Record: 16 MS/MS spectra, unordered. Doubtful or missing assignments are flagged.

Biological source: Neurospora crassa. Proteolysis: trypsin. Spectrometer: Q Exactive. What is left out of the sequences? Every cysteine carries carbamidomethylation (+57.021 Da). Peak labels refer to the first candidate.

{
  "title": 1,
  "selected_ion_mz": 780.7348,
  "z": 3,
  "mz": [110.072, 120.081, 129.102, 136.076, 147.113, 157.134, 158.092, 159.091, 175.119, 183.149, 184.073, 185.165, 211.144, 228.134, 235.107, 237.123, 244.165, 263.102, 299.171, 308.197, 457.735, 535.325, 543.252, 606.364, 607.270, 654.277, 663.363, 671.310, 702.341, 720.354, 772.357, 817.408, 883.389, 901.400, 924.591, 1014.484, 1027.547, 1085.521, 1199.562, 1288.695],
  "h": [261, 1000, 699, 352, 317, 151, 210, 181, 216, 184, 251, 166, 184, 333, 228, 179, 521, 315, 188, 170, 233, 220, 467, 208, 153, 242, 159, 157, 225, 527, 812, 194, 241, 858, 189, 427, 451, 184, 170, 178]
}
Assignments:
| m/z | ion |
|---|---|
| 147.113 | y1 |
| 607.270 | b6 |
| 720.354 | b7 |
| 129.102 | y1-H2O |
| 702.341 | b7-H2O |
| 110.072 | Imm-H |
| 120.081 | Imm-F |
| 136.076 | Imm-Y |
Call: TVGDYALHVLFTSFIAQAEEK with an M+1 precursor, 20%; alternatively AEENLLAENQSITHQLTATQK with an M+1 precursor, 10%
More than one peptide fits the precursor and some of the fragments.

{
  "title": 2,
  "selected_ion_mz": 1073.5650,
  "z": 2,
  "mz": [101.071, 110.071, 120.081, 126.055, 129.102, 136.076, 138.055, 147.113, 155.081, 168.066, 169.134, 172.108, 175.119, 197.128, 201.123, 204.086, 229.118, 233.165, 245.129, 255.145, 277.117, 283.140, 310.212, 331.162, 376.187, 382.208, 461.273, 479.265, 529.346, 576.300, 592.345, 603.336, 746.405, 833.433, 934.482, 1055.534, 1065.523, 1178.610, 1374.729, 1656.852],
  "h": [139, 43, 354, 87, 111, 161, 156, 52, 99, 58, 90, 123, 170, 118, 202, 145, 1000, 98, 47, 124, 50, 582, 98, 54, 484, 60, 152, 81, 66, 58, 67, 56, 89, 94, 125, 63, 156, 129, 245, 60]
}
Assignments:
| m/z | ion |
|---|---|
| 147.113 | y1 |
| 461.273 | y4 |
| 576.300 | y5 |
| 746.405 | y7 |
| 833.433 | y8 |
| 934.482 | y9 |
| 1065.523 | y10 |
| 1178.610 | y11 |
| 1374.729 | y13 |
| 1656.852 | y16 |
| 229.118 | b2 |
| 376.187 | b3 |
| 129.102 | y1-H2O |
| 201.123 | a2 |
| 155.081 | internal PG |
| 169.134 | internal PV-CO |
| 197.128 | internal PV |
| 277.117 | internal EF |
| 283.140 | internal PGQ |
| 310.212 | internal PVI |
| 382.208 | internal GQPV |
| 479.265 | internal PGQPV |
| 592.345 | internal PGQPVI |
| 101.071 | Imm-Q |
| 120.081 | Imm-F |
Call: VEFLPGQPVIMTSGLDNSLK with an M+1 precursor, 99%
Formula: C96H157N23O30S | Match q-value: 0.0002

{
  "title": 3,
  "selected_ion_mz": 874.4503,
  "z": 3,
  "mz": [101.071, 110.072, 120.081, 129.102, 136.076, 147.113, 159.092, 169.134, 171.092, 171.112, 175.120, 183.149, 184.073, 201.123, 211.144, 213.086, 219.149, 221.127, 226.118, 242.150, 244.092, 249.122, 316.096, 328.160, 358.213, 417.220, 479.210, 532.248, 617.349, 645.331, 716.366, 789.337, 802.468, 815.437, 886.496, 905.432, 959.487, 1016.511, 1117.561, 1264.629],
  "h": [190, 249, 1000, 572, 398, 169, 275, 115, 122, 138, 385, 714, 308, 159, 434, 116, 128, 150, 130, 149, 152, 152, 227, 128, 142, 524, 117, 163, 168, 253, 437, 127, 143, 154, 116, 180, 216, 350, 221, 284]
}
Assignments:
| m/z | ion |
|---|---|
| 175.120 | y1 |
| 417.220 | y4 |
| 532.248 | y5 |
| 645.331 | y6 |
| 716.366 | y7 |
| 815.437 | y8 |
| 959.487 | y10 |
| 1016.511 | y11 |
| 1117.561 | y12 |
| 1264.629 | y13 |
| 479.210 | b4 |
| 905.432 | b8 |
| 789.337 | b7-NH3 |
| 171.112 | internal VA |
| 183.149 | internal PI-CO |
| 211.144 | internal PI |
| 221.127 | internal TF-CO |
| 226.118 | internal QP |
| 242.150 | internal IQ |
| 249.122 | internal TF |
| 328.160 | internal VNN |
| 358.213 | internal PIF |
| 101.071 | Imm-Q |
| 120.081 | Imm-F |
Call: TTFEVNNVIQPIFTGGSVALDNGAR with an M+1 precursor, 95%
Formula: C115H182N32O38 | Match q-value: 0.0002

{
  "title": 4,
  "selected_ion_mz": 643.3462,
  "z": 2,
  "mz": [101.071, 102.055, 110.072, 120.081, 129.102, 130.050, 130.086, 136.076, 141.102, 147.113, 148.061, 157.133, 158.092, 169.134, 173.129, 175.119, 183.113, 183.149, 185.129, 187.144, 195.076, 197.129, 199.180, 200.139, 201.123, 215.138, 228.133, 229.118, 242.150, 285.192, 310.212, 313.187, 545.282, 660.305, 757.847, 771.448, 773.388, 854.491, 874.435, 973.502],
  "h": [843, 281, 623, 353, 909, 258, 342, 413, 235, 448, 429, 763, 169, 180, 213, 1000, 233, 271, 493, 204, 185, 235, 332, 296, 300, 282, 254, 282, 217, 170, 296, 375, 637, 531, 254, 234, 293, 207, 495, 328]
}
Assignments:
| m/z | ion |
|---|---|
| 175.119 | y1 |
| 545.282 | y5 |
| 660.305 | y6 |
| 773.388 | y7 |
| 874.435 | y8 |
| 973.502 | y9 |
| 185.129 | b2 |
| 313.187 | b3 |
| 158.092 | y1-NH3 |
| 157.133 | a2 |
| 285.192 | a3 |
| 101.071 | Imm-Q |
Call: ALQVTLN(+0.98)QQGGR, 95%
Formula: C53H92N18O19 | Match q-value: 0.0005

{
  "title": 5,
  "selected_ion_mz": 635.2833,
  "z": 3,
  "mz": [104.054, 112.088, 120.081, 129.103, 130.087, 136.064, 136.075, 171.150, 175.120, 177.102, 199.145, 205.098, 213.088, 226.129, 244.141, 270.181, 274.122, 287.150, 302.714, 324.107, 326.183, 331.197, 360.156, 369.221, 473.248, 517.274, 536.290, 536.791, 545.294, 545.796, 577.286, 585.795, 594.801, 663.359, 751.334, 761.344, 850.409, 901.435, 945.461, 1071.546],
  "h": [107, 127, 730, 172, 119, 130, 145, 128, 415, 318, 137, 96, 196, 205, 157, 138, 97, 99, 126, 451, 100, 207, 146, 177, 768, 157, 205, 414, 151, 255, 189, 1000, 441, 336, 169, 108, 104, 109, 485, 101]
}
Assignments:
| m/z | ion |
|---|---|
| 175.120 | y1 |
| 473.248 | y4 |
| 751.334 | y6 |
| 850.409 | y7 |
| 244.141 | y2-H2O |
| 945.461 | y8-H2O |
| 112.088 | Imm-R-NH3 |
| 136.075 | Imm-Y |
Call: ASSAS(+79.97)AADQALVYDPNSR with an M+1 precursor, 20%; alternatively AS(+79.97)SASAADQALVYDPNSR with an M+1 precursor, 20%; alternatively ASS(+79.97)ASAADQALVYDPNSR with an M+1 precursor, 15%
The fragments leave the site open.

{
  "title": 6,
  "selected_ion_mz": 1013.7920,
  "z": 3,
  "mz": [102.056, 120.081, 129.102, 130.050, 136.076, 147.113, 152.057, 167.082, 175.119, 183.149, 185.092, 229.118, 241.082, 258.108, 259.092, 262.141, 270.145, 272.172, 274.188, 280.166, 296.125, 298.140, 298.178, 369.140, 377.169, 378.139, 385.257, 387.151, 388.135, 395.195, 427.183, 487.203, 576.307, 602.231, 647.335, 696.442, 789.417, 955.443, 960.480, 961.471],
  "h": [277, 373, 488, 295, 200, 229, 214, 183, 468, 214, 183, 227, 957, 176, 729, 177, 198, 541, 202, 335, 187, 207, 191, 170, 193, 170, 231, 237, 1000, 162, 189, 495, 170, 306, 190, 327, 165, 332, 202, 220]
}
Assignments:
| m/z | ion |
|---|---|
| 147.113 | y1 |
| 262.141 | y2 |
| 377.169 | y3 |
| 960.480 | y8 |
| 961.471 | y16++ |
| 259.092 | b2 |
| 387.151 | b3 |
| 129.102 | y1-H2O |
| 241.082 | b2-H2O |
| 369.140 | b3-H2O |
| 102.056 | a1 |
| 258.108 | internal AEG |
| 120.081 | Imm-F |
Call: EQ(+0.98)QSEQAEGEKM(+15.99)PEVVFDEQLGRDDK with an M+1 precursor, 65%; alternatively EQQ(+0.98)SEQAEGEKM(+15.99)PEVVFDEQLGRDDK with an M+1 precursor, 15%

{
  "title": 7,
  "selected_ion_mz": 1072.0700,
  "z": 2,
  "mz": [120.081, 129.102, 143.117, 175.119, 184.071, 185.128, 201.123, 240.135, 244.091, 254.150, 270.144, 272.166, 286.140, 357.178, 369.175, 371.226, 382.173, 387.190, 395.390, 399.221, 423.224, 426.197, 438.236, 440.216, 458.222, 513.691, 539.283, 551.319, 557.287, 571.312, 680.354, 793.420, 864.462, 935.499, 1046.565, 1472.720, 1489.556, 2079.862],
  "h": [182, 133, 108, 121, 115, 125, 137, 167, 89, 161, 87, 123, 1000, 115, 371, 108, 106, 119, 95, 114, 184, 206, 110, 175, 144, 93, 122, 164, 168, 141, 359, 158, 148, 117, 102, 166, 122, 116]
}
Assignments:
| m/z | ion |
|---|---|
| 423.224 | y3 |
| 551.319 | y4 |
| 680.354 | y5 |
| 1472.720 | y13 |
| 793.420 | y14++ |
| 286.140 | b3 |
| 399.221 | b4 |
| 557.287 | b6 |
| 129.102 | y1-H2O |
| 539.283 | b6-H2O |
| 143.117 | a2 |
| 371.226 | a4 |
| 185.128 | internal AL |
| 201.123 | internal LS |
| 244.091 | internal AGD |
| 357.178 | internal LAGD |
| 120.081 | Imm-F |
Call: VADLSALAGDFFAAIEKFEK with an M+1 precursor, 90%
Formula: C100H152N22O30 | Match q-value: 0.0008

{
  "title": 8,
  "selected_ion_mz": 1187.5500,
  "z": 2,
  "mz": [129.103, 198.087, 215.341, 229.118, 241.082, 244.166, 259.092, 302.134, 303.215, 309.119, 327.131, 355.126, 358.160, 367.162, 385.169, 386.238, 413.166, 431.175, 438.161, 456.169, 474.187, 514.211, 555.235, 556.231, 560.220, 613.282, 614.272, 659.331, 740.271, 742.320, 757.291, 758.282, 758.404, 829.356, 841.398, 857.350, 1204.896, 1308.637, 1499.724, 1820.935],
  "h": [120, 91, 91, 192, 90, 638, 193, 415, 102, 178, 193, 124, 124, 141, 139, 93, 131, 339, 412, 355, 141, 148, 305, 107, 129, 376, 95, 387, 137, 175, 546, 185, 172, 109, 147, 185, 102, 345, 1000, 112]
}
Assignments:
| m/z | ion |
|---|---|
| 244.166 | y2 |
| 386.238 | y4 |
| 659.331 | y7 |
| 758.404 | y8 |
| 1499.724 | y15 |
| 302.134 | b3 |
| 431.175 | b4 |
| 560.220 | b5 |
| 129.103 | y1-H2O |
| 413.166 | b4-H2O |
| 757.291 | b7-H2O |
| 758.282 | b7-NH3 |
| 857.350 | b8-NH3 |
| 229.118 | internal VE |
| 241.082 | internal EE-H2O |
| 259.092 | internal EE |
| 358.160 | internal VEE |
| 385.169 | internal PASE |
| 514.211 | internal PASEE |
| 613.282 | internal PASEEV |
Call: SDVEENTVPASEEVEVSADAAPK with an M+1 precursor, 80%; alternatively SDVEEN(+0.98)TVPASEEVEVSADAAPK, 10%
Either deamidation, or the instrument picked a heavier isotope.

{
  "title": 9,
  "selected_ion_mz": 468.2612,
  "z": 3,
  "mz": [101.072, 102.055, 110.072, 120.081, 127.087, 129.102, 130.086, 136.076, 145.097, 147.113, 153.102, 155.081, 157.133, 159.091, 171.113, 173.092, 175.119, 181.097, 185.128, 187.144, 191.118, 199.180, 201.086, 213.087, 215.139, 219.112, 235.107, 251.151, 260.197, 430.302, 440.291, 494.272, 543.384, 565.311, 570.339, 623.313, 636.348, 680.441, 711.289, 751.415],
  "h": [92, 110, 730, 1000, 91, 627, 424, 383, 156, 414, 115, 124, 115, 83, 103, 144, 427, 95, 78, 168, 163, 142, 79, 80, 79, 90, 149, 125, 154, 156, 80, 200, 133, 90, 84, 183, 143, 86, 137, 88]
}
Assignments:
| m/z | ion |
|---|---|
| 147.113 | y1 |
| 260.197 | y2 |
| 185.128 | b2 |
| 129.102 | y1-H2O |
| 130.086 | y1-NH3 |
| 157.133 | a2 |
| 101.072 | Imm-Q |
| 102.055 | Imm-E |
Call: AIDKEQEAEKLK with an M+1 precursor, 55%; alternatively GDARSISAVDGILK with an M+1 precursor, 20%
More than one peptide fits the precursor and some of the fragments.

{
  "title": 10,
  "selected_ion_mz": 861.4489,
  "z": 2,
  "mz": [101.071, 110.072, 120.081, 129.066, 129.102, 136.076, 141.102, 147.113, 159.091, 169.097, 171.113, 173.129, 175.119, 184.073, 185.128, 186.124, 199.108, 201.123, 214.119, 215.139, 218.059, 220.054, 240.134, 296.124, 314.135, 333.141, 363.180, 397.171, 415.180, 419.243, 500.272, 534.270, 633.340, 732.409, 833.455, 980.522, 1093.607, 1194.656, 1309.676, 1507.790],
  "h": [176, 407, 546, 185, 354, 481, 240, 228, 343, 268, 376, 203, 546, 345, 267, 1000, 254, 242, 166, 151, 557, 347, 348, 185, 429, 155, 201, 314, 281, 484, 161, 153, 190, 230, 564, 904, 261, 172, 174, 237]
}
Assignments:
| m/z | ion |
|---|---|
| 175.119 | y1 |
| 419.243 | y3 |
| 534.270 | y4 |
| 633.340 | y5 |
| 732.409 | y6 |
| 833.455 | y7 |
| 980.522 | y8 |
| 1093.607 | y9 |
| 1194.656 | y10 |
| 1309.676 | y11 |
| 1507.790 | y13 |
| 214.119 | b2 |
| 186.124 | a2 |
| 171.113 | internal PT-CO |
| 173.129 | internal TV-CO |
| 199.108 | internal PT |
| 201.123 | internal TV |
| 215.139 | internal TL |
| 296.124 | internal PTD-H2O |
| 314.135 | internal PTD |
| 415.180 | internal PTDT |
| 120.081 | Imm-F |
Call: NVPTDTLFTVVDLMR with an M+1 precursor, 99%
Formula: C76H125N19O24S | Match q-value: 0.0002

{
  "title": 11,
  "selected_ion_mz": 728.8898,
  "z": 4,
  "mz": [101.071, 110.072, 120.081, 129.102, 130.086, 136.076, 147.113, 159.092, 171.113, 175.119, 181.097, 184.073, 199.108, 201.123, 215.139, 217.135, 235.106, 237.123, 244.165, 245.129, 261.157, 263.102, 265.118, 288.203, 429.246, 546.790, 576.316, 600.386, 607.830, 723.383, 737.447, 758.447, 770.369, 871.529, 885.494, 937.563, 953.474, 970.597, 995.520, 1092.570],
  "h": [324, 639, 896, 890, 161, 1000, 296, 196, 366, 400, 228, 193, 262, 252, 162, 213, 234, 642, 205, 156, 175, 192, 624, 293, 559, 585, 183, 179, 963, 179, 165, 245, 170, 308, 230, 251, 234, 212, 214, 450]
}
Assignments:
| m/z | ion |
|---|---|
| 175.119 | y1 |
| 288.203 | y2 |
| 600.386 | y5 |
| 737.447 | y6 |
| 937.563 | y8 |
| 885.494 | y16++ |
| 129.102 | a2 |
| 110.072 | Imm-H |
| 120.081 | Imm-F |
Call: GVPTAMTISHFPHGPTLMVSLHNVVLR with an M+1 precursor, 60%

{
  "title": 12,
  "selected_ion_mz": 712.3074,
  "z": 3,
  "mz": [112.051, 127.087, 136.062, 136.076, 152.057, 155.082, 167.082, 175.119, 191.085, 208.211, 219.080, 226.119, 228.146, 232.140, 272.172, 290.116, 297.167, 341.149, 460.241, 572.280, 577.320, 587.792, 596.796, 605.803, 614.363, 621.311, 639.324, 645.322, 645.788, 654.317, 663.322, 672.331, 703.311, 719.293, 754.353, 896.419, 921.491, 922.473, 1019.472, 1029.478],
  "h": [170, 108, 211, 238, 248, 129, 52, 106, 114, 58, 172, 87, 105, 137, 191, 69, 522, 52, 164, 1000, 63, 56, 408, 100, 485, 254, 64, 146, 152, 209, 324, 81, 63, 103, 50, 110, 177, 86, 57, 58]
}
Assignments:
| m/z | ion |
|---|---|
| 460.241 | y4 |
| 645.322 | y7 |
| 754.353 | b7-H2O |
| 136.076 | Imm-Y |
Call: APSQPQYSGSGAGGY(+79.97)GGAPSEK with an M+2 precursor, 30%; alternatively APS(+79.97)QPQYSGSGAGGYGGAPSEK with an M+2 precursor, 15%
The fragments leave the site open.

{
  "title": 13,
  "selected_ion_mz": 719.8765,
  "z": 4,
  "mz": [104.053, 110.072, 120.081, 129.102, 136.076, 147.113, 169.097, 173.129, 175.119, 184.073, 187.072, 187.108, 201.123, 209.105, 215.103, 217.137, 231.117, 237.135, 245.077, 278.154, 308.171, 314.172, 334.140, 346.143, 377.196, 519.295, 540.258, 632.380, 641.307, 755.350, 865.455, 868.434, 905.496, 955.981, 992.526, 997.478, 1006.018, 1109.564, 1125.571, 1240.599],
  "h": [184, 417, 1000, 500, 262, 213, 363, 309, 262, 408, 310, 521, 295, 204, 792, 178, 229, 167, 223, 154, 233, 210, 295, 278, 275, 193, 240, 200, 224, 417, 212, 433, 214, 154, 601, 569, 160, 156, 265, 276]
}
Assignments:
| m/z | ion |
|---|---|
| 175.119 | y1 |
| 377.196 | y3 |
| 540.258 | y4 |
| 641.307 | y5 |
| 755.350 | y6 |
| 868.434 | y7 |
| 997.478 | y8 |
| 1125.571 | y9 |
| 1240.599 | y10 |
| 955.981 | y16++ |
| 1109.564 | y19++ |
| 215.103 | b2 |
| 314.172 | b3 |
| 865.455 | b8 |
| 187.108 | a2 |
| 173.129 | internal SL-CO |
| 201.123 | internal SL |
| 209.105 | internal HA |
| 231.117 | internal VM |
| 237.135 | internal VH |
| 245.077 | internal DE |
| 308.171 | internal VHA |
| 346.143 | internal DVM |
| 104.053 | Imm-M |
| 110.072 | Imm-H |
| 136.076 | Imm-Y |
Call: VDVMIVHAVSLLDELDKELNTYAMR with an M+2 precursor, 99%
Formula: C126H208N32O40S2 | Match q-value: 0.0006

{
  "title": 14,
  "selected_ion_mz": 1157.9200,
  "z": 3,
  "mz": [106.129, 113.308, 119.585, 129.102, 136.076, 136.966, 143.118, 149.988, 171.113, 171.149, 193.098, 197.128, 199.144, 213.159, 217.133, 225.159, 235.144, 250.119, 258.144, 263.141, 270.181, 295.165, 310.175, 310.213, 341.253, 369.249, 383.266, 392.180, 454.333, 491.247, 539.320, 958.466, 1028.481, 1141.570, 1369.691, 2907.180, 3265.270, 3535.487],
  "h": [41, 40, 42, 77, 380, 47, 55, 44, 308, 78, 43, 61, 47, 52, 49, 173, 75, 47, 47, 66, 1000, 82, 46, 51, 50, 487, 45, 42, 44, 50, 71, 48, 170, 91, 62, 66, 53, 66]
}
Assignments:
| m/z | ion |
|---|---|
| 310.175 | y2 |
| 539.320 | y4 |
| 1028.481 | y9 |
| 1141.570 | y10 |
| 1369.691 | y12 |
| 171.113 | b2 |
| 270.181 | b3 |
| 369.249 | b4 |
| 129.102 | y1-H2O |
| 143.118 | a2 |
| 341.253 | a4 |
| 171.149 | internal VV-CO |
| 199.144 | internal VV |
| 213.159 | internal IV |
| 392.180 | internal IYD |
| 491.247 | internal VIYD |
| 136.076 | Imm-Y |
Call: GIVVIYDIFGYFDQTIQGADILATSDDTKYK with an M+2 precursor, 85%
Formula: C160H241N35O51 | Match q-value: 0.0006

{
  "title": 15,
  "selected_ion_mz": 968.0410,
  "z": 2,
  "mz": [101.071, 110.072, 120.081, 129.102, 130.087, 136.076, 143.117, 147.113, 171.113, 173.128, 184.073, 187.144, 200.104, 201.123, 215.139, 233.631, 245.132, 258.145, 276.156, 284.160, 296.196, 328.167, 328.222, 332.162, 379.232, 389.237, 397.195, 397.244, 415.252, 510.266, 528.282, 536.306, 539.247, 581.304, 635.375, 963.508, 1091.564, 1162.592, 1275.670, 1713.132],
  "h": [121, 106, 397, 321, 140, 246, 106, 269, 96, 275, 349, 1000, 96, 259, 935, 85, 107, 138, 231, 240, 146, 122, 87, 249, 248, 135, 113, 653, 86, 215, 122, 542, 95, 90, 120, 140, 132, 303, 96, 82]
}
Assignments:
| m/z | ion |
|---|---|
| 147.113 | y1 |
| 276.156 | y2 |
| 389.237 | y3 |
| 536.306 | y4 |
| 635.375 | y5 |
| 963.508 | y8 |
| 1091.564 | y9 |
| 1162.592 | y10 |
| 1275.670 | y11 |
| 215.139 | b2 |
| 328.222 | b3 |
| 415.252 | b4 |
| 129.102 | y1-H2O |
| 130.087 | y1-NH3 |
| 258.145 | y2-H2O |
| 397.244 | b4-H2O |
| 187.144 | a2 |
| 173.128 | internal IS-CO |
| 200.104 | internal AQ |
| 201.123 | internal IS |
| 245.132 | internal IM |
| 332.162 | internal SIM |
| 101.071 | Imm-Q |
| 120.081 | Imm-F |
Call: TLISIMLAQAQEVFLEK with an M+1 precursor, 98%
Formula: C88H148N20O26S | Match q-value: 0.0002

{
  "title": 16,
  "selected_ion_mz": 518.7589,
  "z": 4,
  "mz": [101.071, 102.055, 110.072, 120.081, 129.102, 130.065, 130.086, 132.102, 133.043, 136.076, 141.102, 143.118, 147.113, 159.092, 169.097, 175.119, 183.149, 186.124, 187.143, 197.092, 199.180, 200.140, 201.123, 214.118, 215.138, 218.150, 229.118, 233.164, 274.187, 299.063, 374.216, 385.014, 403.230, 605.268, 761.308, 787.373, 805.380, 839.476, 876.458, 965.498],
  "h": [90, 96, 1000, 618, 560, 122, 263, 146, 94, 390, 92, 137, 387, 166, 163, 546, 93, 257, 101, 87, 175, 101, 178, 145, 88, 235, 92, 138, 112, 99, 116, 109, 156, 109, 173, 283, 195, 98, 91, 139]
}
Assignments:
| m/z | ion |
|---|---|
| 147.113 | y1 |
| 218.150 | y2 |
| 839.476 | y7 |
| 214.118 | b2 |
| 129.102 | y1-H2O |
| 130.086 | y1-NH3 |
| 200.140 | y2-H2O |
| 201.123 | y2-NH3 |
| 197.092 | b2-NH3 |
| 186.124 | a2 |
| 110.072 | Imm-H |
| 133.043 | Imm-C(cam) |
| 136.076 | Imm-Y |
Call: VNVCHDDALAHMYTLIAK with an M+1 precursor, 60%